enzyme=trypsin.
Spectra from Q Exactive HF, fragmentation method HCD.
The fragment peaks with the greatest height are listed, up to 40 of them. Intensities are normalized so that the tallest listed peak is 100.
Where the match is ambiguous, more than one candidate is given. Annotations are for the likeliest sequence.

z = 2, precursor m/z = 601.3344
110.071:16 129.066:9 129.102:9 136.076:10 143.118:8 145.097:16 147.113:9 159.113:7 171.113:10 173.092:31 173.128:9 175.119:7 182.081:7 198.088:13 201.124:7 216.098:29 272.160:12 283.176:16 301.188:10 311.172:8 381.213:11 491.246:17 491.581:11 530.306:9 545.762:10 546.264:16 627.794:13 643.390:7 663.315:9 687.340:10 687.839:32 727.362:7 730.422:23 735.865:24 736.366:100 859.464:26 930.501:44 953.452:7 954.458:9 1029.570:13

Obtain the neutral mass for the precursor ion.
1200.654 Da [(m/z − 1.00728) × 2].

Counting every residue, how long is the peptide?
Number of residues: 11.

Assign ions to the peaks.
| m/z | ion |
|---|---|
| 175.119 | y1 +R |
| 530.306 | y4 +QQV |
| 643.390 | y5 +L |
| 730.422 | y6 +S |
| 859.464 | y7 +E |
| 930.501 | y8 +A |
| 1029.570 | y9 +V |
| 173.092 | b2 +TA |
| 272.160 | b3 +V |
| 145.097 | a2 |

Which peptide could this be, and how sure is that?
TAVAESLQQVR
Posterior probability: 99%

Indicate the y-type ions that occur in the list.
y1, y4, y5, y6, y7, y8 and y9.

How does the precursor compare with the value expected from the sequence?
Theoretical m/z = 601.3304, thus error = +6.6 ppm.